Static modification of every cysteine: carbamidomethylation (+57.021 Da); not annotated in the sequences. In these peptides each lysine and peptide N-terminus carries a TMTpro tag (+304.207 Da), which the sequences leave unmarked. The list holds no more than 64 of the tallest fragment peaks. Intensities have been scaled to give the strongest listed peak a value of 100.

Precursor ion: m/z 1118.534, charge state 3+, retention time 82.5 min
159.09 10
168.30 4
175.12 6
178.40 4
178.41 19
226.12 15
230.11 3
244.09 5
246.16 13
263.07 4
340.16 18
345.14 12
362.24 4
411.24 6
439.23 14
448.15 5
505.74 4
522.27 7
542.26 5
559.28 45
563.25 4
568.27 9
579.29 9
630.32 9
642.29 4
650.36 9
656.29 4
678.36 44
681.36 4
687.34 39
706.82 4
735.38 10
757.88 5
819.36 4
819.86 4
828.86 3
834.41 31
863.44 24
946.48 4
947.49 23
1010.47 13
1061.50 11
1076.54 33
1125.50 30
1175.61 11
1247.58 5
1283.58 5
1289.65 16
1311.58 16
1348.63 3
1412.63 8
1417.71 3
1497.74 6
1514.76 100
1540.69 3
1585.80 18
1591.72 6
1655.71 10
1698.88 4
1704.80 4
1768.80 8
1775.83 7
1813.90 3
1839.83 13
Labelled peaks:
175.12 → y1
246.16 → y2
559.28 → y5
630.32 → y6
687.34 → y7
834.41 → y8
947.49 → y9
1076.54 → y10
1175.61 → y11
1289.65 → y12
1417.71 → y13
1514.76 → y14
757.88 → y14 2+
1585.80 → y15
1698.88 → y16
1813.90 → y17
362.24 → b1
522.27 → b2
579.29 → b3
678.36 → b4
735.38 → b5
863.44 → b6
1010.47 → b7
1125.50 → b8
1311.58 → b9
1412.63 → b10
1540.69 → b11
1655.71 → b12
1768.80 → b13
1839.83 → b14
542.26 → y5-NH3
1497.74 → y14-NH3
946.48 → b7-CH4SO
1061.50 → b8-CH4SO
1247.58 → b9-CH4SO
1348.63 → b10-CH4SO
1591.72 → b12-CH4SO
1704.80 → b13-CH4SO
1775.83 → b14-CH4SO
650.36 → a4
1283.58 → a9
226.12 → internal-PQ
230.11 → internal-TQ
244.09 → internal-QD
263.07 → internal-M(+15.99)D
340.16 → internal-PQN
345.14 → internal-TQD
439.23 → internal-PQNV
448.15 → internal-GQM(+15.99)D
568.27 → internal-PQNVE
681.36 → internal-PQNVEL
159.09 → Imm-W
Match: GCGVGQM(+15.99)DWTQDLAPQNVELFGAPSEAR [almost certain]
Mods: oxidation on M7
Elemental formula: C137[13C]7H222N38[15N]2O48S2
Intensity explained: 92%
Bond coverage: 25 of 27
Protein: 182 kDa tankyrase-1-binding protein (TNKS1BP1, Q9C0C2)
Location: 1336-1363

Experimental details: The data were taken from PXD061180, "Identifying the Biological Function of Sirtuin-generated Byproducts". Sample species: Homo sapiens. Sample conditions: strain: HCT116; material: cell lysate; extract: soluble fraction after 48-58 °C heat gradient; multiplexed treatments: water control, O-acetyl-ADP-ribose, ADP-ribose, nicotinamide, NAD, AMP (1 mM each). The protease used was trypsin. Note that the data were acquired on Orbitrap Fusion Lumos with HCD fragmentation.